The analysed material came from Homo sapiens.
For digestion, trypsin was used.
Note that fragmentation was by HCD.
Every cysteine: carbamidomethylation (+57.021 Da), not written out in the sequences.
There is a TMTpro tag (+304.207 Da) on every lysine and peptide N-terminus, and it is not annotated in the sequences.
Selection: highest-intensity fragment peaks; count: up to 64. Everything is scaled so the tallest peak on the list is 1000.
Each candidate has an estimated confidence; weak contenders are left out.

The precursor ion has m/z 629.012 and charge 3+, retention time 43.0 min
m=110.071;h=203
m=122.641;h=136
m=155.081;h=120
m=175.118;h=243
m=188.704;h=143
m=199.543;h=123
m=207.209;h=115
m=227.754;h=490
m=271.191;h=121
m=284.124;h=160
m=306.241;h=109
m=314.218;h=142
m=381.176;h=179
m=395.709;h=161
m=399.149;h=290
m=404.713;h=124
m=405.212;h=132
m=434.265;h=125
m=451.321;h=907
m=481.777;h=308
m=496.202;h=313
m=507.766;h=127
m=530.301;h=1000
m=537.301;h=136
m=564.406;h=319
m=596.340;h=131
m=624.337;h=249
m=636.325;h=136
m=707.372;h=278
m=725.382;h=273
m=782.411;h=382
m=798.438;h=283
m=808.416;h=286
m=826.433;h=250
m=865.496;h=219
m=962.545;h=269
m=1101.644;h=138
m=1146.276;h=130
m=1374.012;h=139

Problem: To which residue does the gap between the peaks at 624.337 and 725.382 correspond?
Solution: Measured gap 101.045 versus residue mass 101.048: a match to threonine (T).

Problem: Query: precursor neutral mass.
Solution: 1884.014 Da, where the mass equals 3 times (m/z − 1.00728).

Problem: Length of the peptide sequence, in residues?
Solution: Residue count: 12.

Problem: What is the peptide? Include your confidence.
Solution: MTSTTPPGEDIK - firm

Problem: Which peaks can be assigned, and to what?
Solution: 530.301 is y7++, 451.321 is y1, 564.406 is y2, 496.202 is internal-PPGED, 481.777 is y6++, 399.149 is internal-PGED, 808.416 is b5-H2O, 798.438 is a5, 707.372 is b4-H2O, 725.382 is b4, 962.545 is y6, 826.433 is b5, 624.337 is b3, 865.496 is y5, 381.176 is internal-PPGE, 284.124 is internal-PGE, 537.301 is b2, 596.340 is a3, 155.081 is internal-PG

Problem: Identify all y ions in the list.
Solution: y1, y2, y5, y6 and y7.